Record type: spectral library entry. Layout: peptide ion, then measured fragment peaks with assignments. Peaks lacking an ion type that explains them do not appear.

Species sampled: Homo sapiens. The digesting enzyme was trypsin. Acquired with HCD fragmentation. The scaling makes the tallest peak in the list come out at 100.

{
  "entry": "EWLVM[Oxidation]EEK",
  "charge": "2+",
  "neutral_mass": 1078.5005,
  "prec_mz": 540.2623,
  "mz": [651.308,552.238,764.392,700.394,298.121,213.162,411.206,587.309,185.167,288.137,488.239,276.158,387.191,316.132,405.202,382.700,147.114,258.147,406.131,129.104,277.088,510.277,159.093,247.113,130.087,534.229,505.199,633.295,376.156],
  "intensity": [100,100,71,44,42,40,40,37,35,32,26,17,17,15,15,13,12,12,10,10,10,8,5,5,5,4,4,4,4],
  "ann": ["y5","y4","y6","y6-CH4SO","b2-H2O","internal LV","b3-H2O","y5-CH4SO","internal LV-CO","a2","y4-CH4SO","y2","y3-H2O","b2","y3","y6++","y1","y2-H2O","internal M[Oxidation]EE","y1-H2O","internal M[Oxidation]E","b4-H2O","Imm-W","internal VM[Oxidation]","y1-NH3","y4-H2O","internal VM[Oxidation]EE","y5-H2O","internal VM[Oxidation]E"]
}
ID confidence: 99%

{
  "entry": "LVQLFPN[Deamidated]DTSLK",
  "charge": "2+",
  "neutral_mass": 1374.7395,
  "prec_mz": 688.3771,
  "mz": [775.381,922.451,120.081,341.218,1035.533,185.165,101.071,129.103,213.159,214.155,573.294,1146.564,228.134,147.113,242.150,388.197,454.303,448.277,261.161,1163.597,563.306,389.220,904.446,130.086,678.328],
  "intensity": [100,60,49,46,32,31,25,20,19,17,16,15,15,14,14,13,12,6,6,6,5,5,4,4,4],
  "ann": ["y7","y8","Imm-F","b3","y9","a2","Imm-Q","y1-H2O","b2","internal QL-CO","y10-H2O++","y10-NH3","internal VQ","y1","internal QL","y7++","b4","y4","internal LF","y10","y5","internal QLF","y8-H2O","y1-NH3","y6"]
}
ID confidence: 99%

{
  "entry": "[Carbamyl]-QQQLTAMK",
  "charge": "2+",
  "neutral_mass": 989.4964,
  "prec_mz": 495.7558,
  "mz": [450.237,147.113,172.071,278.153,349.190,563.322,130.086,144.077,129.102,283.103,802.410,819.437,691.380,674.354,257.124,300.131,411.160,260.143,801.424,673.367,173.092],
  "intensity": [100,80,66,65,64,61,43,39,37,33,33,32,29,23,17,16,15,11,11,10,7],
  "ann": ["y4","y1","b1","y2","y3","y5","y1-NH3","a1","y1-H2O","b2-NH3","y7-NH3","y7","y6","y6-NH3","internal QQ","b2","b3-NH3","y2-H2O","y7-H2O","y6-H2O","internal TA"]
}
ID confidence: 99%

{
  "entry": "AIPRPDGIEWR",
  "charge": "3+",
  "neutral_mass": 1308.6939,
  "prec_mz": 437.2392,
  "mz": [563.295,157.134,361.199,254.161,872.427,175.119,660.348,185.129,466.242,159.092,490.242,102.055,158.092,775.376,554.784,514.768],
  "intensity": [100,66,20,16,14,14,12,11,10,9,7,4,2,2,2,2],
  "ann": ["y9++","a2","y2","internal PR","y7","y1","y5","b2","internal PRPD","Imm-W","y3","Imm-E","y1-NH3","y6","y9-NH3++","y8++"]
}
ID confidence: 99%